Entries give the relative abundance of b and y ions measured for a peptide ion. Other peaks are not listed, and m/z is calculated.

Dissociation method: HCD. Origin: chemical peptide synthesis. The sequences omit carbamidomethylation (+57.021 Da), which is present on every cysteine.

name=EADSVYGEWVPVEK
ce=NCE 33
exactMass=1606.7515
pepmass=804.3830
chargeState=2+
       m/z       Int.      label
   147.113        423         y1
   201.087        399         b2
   276.155       1323         y2
   316.114        444         b3
   375.224        384         y3
   403.146        397         b4
   472.277      10000         y4
   502.214        193         b5
   571.345        863         y5
   722.299         71         b7
   757.424        511         y6
   886.467        228         y7
   943.488       1587         y8
  1106.552       1967         y9
  1205.620        229        y10
  1292.652        210        y11
  1407.679        145        y12
END

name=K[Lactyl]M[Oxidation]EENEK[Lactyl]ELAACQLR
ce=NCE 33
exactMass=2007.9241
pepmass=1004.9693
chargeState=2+
       m/z       Int.      label
   175.119       5479         y1
   288.203       2426         y2
   348.159      10000         b2
   477.201       4138         b3
END

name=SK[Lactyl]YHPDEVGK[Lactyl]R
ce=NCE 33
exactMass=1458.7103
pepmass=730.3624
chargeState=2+
       m/z       Int.      label
   175.119        811         y1
   288.155       2191         b2
   432.257        310         y3
   436.727        333       y7++
   451.219       1428         b3
   505.257       1221       y8++
   531.325        576         y4
   543.249        117       b9++
   586.788        897       y9++
   588.278       1389         b4
   660.367       1300         y5
   686.846        212      y10++
   775.394        592         y6
   800.357        139         b6
   872.447      10000         y7
   929.400        267         b7
  1009.506       1754         y8
  1028.468        192         b8
  1085.490         63         b9
  1172.569       1373         y9
  1285.606         73        b10
END